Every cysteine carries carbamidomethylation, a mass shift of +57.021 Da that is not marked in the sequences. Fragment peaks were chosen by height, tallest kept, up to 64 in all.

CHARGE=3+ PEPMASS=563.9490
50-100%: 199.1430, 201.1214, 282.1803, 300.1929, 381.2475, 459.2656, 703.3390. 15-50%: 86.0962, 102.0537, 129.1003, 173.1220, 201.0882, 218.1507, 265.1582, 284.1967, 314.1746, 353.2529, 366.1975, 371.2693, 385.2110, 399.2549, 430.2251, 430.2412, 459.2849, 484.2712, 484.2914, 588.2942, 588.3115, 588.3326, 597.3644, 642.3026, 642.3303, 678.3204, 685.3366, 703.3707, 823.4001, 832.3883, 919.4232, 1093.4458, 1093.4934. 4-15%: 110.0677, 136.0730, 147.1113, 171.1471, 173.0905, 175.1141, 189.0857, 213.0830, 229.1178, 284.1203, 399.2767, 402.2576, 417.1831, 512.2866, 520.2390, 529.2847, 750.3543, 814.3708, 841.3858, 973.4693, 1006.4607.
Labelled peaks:
ion	m/z
L/I immonium	86.0962
E immonium	102.0537
a2	173.0905
y1	175.1141
b2	201.0882
int. LVA	284.1967
b3	314.1746
y3-NH3	385.2110
y3	402.2576
y4	459.2656
b5	484.2712
y5	588.3115
b6	597.3644
y6-H2O	685.3366
y6	703.3390
y7-H2O	814.3708
y7	832.3883
y8	919.4232
y9	1006.4607
y10	1093.4934
Rank 1: AELVAISSSEDEGNLR
ID confidence: almost certain, 99%
Competing matches: none
Modifications: none
Molecular formula: C69H116N20O29
Bond coverage: 12 of 15
Protein's organism: Homo sapiens
Order not shown by the fragments: A1-E2, V4-A5, N14-L15

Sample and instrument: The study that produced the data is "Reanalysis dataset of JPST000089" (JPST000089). Organism of origin: Homo sapiens. Sample conditions: strain: TIG-120; material: dermal fibroblast cells. The protease here was trypsin. MS/MS acquired on TripleTOF 5600.